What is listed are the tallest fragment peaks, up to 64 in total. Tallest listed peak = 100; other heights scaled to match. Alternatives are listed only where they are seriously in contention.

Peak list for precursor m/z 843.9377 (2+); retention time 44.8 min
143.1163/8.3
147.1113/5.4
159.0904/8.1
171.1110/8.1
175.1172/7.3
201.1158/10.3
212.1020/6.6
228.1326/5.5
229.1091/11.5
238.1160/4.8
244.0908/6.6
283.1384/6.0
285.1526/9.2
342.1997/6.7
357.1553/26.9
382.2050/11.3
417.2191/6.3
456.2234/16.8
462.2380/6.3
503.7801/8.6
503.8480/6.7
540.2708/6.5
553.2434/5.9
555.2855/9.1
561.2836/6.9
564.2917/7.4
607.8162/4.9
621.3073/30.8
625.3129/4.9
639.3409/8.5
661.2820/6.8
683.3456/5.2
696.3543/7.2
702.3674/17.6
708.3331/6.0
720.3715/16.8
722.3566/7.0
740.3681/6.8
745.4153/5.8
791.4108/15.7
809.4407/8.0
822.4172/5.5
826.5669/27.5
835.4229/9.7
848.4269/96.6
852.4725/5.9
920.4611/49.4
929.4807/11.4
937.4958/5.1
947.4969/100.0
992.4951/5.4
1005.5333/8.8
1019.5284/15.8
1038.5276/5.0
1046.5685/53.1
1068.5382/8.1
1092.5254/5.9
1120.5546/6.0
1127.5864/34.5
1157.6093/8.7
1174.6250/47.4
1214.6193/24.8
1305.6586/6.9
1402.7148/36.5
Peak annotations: a2 at 143.1163, b2 at 171.1110, y1 at 175.1172, int NP at 212.1020, int LN at 228.1326, b3 at 285.1526, int PMQ at 357.1553, b4 at 382.2050, y3 at 417.2191, int LNPM at 456.2234, y5 at 621.3073, y6 at 720.3715, b7-H2O at 722.3566, b7 at 740.3681, y7 at 791.4108, b8-NH3 at 822.4172, precursor-NH3^2+ at 835.4229, y8 at 848.4269, y9 at 947.4969, y10 at 1046.5685, y11-NH3 at 1157.6093, y11 at 1174.6250, y12 at 1305.6586, y13 at 1402.7148
Plausible peptides: {"GLNPMQVVGAVGFQNR": 0.99}
Molecular formula: C73H119N23O21S
Precursor error: -3.7 ppm
Bonds covered: 12 of 15
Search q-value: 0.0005
Observed mass: 1685.861 Da
Residues the ladder does not order: G1-L2, G12-F13, Q14-N15

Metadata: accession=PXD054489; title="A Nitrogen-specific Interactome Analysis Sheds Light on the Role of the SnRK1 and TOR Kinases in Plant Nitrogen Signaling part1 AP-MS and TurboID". The material is from Arabidopsis thaliana. Digestion of the proteins employed trypsin. Instrument = Q Exactive.